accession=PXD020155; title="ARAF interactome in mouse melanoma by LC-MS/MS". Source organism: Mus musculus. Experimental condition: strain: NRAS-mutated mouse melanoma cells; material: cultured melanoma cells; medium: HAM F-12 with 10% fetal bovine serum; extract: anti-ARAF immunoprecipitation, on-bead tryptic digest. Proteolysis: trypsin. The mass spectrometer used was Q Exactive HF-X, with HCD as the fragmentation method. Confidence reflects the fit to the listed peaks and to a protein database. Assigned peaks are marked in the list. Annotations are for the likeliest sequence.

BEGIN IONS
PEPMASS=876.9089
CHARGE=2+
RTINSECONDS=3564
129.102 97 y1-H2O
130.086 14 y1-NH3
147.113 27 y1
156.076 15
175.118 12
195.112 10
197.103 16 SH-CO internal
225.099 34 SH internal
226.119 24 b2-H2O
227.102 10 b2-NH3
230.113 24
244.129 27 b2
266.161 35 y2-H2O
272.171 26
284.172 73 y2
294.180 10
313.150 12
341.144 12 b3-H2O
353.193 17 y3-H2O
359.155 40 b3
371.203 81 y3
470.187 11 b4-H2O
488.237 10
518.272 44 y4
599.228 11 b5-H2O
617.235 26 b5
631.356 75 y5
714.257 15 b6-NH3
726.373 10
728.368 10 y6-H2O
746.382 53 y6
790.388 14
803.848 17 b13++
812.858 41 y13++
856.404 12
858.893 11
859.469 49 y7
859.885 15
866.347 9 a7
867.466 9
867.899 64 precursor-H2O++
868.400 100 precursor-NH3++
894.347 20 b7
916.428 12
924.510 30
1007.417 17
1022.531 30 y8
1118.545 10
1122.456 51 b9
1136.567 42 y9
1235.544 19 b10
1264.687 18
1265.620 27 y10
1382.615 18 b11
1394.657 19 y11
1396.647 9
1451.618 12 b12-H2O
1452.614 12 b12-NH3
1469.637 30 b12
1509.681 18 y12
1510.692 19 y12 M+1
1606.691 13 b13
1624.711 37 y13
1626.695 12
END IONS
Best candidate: KDDEENYLDLFSHK
Estimated confidence: almost certain, 99%
Molecular formula: C77H113N19O28
Monoisotopic mass: 1751.8002 Da
Share of listed intensity explained: 82%
Backbone bonds with an ion: 13 of 13
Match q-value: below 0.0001
Protein's organism: Mus musculus
Measured neutral mass: 1751.803 Da
Order taken from the database: none